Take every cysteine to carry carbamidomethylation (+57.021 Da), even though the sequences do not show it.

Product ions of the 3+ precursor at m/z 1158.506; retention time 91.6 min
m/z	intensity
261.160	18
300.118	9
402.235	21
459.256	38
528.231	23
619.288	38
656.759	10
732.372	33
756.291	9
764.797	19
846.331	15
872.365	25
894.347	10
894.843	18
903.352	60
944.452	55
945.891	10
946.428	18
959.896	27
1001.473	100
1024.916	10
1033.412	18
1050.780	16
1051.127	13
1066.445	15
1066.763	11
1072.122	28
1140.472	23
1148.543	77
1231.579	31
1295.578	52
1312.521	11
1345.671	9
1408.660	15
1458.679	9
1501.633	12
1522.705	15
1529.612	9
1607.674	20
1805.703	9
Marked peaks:
  402.235 y4
  459.256 y5 +G
  619.288 y6 +C
  732.372 y7 +I
  944.452 y9 +PD
  1001.473 y10 +G
  1148.543 y11 +F
  1295.578 y12 +M[+15.9949]
  1408.660 y13 +I
  1522.705 y14 +N
  1501.633 y27²⁺
  261.160 b2 +LF
  1231.579 y12-CH4SO
  1024.916 b18-NH3²⁺
Putative IDs:
- LFPNSLDQ[+0.9840]TDMHGDSEYNIM[+15.9949]FGPDICGPGTK (confidence 45%)
- LFPN[+0.9840]SLDQTDMHGDSEYNIM[+15.9949]FGPDICGPGTK (confidence 25%)
- another sequence or form (confidence 30%)
Positional isomers that this scan does not fully resolve.
Precursor neutral mass: 3472.496 Da

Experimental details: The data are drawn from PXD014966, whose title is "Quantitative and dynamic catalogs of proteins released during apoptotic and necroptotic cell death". The sample was sourced from Homo sapiens. Sample conditions: time: 7 h; method: label-free. Enzymatic digestion was performed using trypsin. Fragmentation | HCD.